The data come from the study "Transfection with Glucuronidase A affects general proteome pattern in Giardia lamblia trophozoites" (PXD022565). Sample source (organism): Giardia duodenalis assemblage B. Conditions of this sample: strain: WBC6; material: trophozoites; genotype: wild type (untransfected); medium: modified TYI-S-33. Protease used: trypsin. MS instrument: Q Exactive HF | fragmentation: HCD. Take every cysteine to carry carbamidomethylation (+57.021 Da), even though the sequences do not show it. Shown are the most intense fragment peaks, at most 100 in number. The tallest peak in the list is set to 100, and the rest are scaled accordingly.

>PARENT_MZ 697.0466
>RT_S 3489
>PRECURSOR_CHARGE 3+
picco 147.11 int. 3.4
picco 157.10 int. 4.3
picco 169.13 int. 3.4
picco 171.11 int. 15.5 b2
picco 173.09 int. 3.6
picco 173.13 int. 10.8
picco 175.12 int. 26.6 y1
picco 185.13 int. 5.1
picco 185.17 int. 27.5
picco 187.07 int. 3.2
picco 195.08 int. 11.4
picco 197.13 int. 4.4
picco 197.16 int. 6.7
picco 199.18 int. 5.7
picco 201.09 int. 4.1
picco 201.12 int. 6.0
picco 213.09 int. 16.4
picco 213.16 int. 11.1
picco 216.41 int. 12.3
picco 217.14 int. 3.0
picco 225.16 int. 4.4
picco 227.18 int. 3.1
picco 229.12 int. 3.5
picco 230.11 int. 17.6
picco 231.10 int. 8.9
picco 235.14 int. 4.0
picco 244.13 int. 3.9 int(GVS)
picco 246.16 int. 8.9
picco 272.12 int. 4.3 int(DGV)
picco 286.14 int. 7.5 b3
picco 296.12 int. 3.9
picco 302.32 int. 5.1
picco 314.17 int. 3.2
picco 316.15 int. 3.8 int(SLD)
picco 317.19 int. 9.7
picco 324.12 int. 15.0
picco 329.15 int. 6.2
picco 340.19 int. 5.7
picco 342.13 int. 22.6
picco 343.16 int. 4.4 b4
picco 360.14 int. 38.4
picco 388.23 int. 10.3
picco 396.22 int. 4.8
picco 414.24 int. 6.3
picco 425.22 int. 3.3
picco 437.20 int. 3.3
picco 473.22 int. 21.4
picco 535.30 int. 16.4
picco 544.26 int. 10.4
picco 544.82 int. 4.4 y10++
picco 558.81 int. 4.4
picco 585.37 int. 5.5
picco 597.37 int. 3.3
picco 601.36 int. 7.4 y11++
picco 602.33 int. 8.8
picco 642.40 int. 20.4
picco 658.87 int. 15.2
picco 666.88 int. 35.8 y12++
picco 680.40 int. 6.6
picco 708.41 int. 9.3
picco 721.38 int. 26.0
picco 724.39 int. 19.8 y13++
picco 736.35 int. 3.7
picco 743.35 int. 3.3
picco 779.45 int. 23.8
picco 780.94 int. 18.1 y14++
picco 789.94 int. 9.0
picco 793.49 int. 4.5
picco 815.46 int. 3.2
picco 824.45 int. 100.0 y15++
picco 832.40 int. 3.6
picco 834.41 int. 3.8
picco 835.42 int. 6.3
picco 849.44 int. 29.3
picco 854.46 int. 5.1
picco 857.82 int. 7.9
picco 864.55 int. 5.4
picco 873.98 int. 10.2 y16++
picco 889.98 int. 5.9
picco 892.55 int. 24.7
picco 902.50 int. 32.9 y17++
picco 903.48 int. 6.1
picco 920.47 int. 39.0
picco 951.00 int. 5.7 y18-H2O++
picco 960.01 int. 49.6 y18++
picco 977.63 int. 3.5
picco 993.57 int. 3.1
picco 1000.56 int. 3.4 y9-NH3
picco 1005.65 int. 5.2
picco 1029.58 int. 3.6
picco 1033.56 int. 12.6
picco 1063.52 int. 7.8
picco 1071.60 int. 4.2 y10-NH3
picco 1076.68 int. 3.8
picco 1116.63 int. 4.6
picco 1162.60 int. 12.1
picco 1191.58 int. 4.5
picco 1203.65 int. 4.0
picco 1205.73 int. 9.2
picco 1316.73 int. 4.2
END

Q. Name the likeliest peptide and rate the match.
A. GIDGVSLDMLAANGIFALRR
Probability correct: 0.99

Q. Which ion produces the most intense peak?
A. Ion y15++ is the peak at m/z 824.45: the last 15 residues (SLDMLAANGIFALRR), charge 2+.